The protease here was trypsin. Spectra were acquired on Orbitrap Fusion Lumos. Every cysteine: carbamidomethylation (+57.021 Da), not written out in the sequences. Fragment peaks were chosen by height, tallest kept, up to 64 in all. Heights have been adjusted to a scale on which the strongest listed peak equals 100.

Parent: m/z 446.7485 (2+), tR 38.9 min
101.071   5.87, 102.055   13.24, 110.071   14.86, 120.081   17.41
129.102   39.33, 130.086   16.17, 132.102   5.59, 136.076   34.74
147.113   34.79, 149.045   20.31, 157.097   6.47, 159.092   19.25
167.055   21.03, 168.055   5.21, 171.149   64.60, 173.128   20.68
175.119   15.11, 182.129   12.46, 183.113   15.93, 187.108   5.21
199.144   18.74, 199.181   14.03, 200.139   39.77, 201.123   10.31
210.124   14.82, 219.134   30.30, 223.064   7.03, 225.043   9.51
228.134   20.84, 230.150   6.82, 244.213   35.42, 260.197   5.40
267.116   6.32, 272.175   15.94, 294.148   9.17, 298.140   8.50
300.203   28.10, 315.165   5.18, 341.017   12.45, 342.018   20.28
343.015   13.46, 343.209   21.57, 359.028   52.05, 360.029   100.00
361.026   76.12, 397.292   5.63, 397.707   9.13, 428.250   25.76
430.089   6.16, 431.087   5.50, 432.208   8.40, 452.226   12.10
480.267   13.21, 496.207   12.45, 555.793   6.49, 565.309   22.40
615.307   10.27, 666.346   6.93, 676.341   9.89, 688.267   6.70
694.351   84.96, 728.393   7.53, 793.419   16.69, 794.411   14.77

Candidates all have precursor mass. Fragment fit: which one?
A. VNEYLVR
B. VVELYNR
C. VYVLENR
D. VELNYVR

The answer is B.

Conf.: almost certain
Annotated peaks: 175.119 (y1 +R); 452.226 (y3 +YN); 565.309 (y4 +L); 694.351 (y5 +E); 793.419 (y6 +V); 199.144 (b2 +VV); 676.341 (y5-H2O); 171.149 (a2); 102.055 (imm. E); 136.076 (imm. Y)